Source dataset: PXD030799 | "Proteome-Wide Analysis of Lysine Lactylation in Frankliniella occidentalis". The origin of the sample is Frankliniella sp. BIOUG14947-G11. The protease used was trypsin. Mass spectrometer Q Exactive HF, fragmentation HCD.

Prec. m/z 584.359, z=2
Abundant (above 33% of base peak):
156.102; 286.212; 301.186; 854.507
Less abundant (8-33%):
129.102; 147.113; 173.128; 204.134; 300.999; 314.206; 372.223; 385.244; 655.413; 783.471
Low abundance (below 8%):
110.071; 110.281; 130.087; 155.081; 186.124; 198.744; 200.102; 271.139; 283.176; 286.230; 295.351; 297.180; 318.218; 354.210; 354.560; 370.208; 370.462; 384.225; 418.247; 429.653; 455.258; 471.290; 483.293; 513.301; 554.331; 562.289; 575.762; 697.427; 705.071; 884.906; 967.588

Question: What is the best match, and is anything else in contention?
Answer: K(lac)IAQAIVAPGK
Match probability: 90%

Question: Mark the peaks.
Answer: y1+ 147.113; y2+ 204.134; y3+ 301.186; y4+ 372.223; y5+ 471.290; y7+ 655.413; y8+ 783.471; y9+ 854.507; y10+ 967.588; b2+ 314.206; b3+ 385.244; b4+ 513.301; b6+ 697.427; y1-H2O+ 129.102; y1-NH3+ 130.087; y2-H2O+ 186.124; y3-H2O+ 283.176; y4-H2O+ 354.210; b2-NH3+ 297.180; a1+ 173.128; a2+ 286.212; int. PG 155.081; int. AQ 200.102; int. AQA 271.139; int. IAQA 384.225